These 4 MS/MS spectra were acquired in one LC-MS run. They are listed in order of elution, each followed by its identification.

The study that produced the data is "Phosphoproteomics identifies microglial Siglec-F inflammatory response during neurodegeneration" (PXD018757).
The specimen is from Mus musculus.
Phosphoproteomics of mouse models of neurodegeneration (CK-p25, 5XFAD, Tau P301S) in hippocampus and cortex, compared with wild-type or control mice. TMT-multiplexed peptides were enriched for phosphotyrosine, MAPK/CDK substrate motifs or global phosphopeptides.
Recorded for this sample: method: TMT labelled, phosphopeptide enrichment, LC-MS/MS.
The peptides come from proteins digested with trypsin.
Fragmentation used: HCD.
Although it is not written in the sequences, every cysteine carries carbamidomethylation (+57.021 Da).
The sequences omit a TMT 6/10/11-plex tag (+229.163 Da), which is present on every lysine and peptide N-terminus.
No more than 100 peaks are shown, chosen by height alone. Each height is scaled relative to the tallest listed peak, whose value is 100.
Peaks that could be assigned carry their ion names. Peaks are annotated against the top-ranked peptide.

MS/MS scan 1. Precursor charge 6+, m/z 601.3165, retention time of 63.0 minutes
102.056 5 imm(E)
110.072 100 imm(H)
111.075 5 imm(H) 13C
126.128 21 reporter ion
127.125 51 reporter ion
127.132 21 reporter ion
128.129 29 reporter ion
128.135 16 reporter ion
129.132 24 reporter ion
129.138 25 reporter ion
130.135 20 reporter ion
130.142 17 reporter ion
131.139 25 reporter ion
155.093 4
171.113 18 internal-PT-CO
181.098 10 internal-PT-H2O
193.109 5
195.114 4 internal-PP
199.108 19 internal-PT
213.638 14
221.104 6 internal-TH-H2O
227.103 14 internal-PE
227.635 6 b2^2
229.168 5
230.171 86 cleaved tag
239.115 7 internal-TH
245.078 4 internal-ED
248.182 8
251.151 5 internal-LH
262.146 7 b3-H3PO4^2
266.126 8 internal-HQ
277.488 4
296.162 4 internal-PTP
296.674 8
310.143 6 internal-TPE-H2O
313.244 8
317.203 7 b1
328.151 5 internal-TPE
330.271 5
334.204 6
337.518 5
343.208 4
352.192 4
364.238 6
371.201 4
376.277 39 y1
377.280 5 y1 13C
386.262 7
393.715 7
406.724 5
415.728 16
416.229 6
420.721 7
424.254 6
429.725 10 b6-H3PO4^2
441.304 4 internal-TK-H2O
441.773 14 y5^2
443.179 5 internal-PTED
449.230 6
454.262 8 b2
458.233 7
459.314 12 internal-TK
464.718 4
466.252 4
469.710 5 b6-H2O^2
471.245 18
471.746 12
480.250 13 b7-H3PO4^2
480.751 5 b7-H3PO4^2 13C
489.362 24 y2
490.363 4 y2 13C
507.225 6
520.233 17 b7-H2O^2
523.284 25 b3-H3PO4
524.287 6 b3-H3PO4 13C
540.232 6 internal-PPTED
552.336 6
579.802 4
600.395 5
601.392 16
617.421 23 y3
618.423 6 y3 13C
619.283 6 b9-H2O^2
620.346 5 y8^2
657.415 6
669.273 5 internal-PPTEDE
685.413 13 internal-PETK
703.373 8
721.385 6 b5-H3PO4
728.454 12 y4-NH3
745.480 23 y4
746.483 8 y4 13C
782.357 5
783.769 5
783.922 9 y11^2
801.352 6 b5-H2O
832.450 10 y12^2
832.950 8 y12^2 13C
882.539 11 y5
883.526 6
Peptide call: SHS(+79.97)PTHTPTPETKPPTEDELHQQIK - 0.99
Modified residues: phosphorylation on S3 | Elemental formula: C146[13C]12H252N38[15N]3O52P | Precursor mass error: +4.6 ppm | Precursor neutral mass: 3601.855 Da

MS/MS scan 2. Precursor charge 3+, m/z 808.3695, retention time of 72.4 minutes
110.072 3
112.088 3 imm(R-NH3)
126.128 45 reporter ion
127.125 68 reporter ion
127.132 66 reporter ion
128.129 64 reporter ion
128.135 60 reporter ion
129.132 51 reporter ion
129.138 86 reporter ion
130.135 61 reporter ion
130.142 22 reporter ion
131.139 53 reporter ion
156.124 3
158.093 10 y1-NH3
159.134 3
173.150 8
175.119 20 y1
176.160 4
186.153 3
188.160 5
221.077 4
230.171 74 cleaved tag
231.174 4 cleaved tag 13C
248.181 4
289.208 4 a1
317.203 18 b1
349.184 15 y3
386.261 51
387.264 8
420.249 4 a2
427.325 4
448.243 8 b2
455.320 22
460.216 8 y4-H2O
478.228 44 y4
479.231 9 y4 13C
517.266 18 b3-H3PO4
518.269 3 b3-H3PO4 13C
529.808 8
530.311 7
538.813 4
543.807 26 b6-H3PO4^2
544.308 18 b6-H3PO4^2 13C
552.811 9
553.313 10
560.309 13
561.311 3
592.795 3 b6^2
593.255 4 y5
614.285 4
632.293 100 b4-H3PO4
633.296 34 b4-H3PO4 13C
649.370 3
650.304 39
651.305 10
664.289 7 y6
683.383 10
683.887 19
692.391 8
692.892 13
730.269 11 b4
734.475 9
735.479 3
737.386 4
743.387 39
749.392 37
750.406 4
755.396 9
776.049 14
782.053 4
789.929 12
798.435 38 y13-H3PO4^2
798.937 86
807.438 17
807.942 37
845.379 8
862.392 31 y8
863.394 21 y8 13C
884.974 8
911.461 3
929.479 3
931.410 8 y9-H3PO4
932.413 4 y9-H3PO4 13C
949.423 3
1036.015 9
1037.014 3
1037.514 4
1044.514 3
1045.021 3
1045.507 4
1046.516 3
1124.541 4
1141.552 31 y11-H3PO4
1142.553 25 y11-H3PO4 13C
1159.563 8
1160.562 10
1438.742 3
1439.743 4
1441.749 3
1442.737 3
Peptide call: SMS(+79.97)DPKPLS(+79.97)PTADESSR - 0.99
Modified residues: phosphorylation on S3 and phosphorylation on S9 | Elemental formula: C89[13C]8H163N23[15N]2O40P2S | Precursor mass error: -1.1 ppm | Precursor neutral mass: 2422.087 Da

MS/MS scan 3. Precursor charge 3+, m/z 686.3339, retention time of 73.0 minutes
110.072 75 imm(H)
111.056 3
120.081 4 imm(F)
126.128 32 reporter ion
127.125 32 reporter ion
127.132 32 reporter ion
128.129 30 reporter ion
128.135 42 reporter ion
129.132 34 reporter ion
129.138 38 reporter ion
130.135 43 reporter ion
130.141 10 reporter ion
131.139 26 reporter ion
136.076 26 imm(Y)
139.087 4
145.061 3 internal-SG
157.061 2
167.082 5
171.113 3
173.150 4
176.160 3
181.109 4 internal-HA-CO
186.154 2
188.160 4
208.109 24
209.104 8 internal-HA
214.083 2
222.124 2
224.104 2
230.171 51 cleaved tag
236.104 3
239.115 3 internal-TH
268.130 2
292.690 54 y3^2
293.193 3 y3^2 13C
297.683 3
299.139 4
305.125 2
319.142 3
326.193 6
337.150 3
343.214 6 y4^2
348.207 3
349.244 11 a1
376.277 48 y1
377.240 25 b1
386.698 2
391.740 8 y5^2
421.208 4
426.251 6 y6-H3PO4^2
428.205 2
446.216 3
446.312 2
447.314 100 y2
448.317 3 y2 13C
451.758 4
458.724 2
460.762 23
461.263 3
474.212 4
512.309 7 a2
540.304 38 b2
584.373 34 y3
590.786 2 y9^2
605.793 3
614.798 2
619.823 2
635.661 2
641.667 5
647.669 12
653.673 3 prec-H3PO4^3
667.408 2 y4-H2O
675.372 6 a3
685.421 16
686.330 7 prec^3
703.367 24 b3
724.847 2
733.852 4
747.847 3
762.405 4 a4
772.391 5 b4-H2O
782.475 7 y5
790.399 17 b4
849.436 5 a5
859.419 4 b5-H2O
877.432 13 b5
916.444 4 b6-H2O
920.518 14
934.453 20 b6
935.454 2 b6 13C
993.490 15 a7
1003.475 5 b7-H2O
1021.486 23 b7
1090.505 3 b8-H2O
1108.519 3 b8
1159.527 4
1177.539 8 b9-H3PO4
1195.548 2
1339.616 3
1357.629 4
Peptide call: FYYSSGSSS(+79.97)PTHAK - 0.99
Modified residues: phosphorylation on S9 | Elemental formula: C84[13C]8H136N19[15N]2O30P | Precursor mass error: +4.4 ppm | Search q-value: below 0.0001 | Precursor neutral mass: 2055.980 Da

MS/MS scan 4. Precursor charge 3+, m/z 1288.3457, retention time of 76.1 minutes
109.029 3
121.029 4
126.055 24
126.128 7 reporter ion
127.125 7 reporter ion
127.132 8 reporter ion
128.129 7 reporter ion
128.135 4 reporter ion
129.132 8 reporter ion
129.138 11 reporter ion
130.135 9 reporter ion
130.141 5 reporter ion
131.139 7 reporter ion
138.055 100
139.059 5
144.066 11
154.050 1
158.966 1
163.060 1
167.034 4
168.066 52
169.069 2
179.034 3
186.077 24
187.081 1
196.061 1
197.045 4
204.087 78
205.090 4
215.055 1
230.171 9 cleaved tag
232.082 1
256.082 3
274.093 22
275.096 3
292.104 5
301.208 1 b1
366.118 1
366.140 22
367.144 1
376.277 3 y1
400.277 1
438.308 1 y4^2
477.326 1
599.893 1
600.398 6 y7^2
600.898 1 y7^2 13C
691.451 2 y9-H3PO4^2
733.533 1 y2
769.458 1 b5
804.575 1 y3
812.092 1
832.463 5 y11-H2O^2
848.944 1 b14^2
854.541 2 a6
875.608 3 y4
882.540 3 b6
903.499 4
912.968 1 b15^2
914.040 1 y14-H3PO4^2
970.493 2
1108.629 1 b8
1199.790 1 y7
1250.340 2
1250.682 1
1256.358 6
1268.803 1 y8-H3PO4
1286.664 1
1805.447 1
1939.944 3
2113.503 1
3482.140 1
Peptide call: ARPSQLPEQSSSAQQNGSVSDIS(+79.97)PVQAAKK - 0.85 / something unlisted - 0.15
Modified residues: phosphorylation on S23 | Elemental formula: C152[13C]12H276N44[15N]3O57P | Precursor mass error: -1.1 ppm | Precursor neutral mass: 3862.015 Da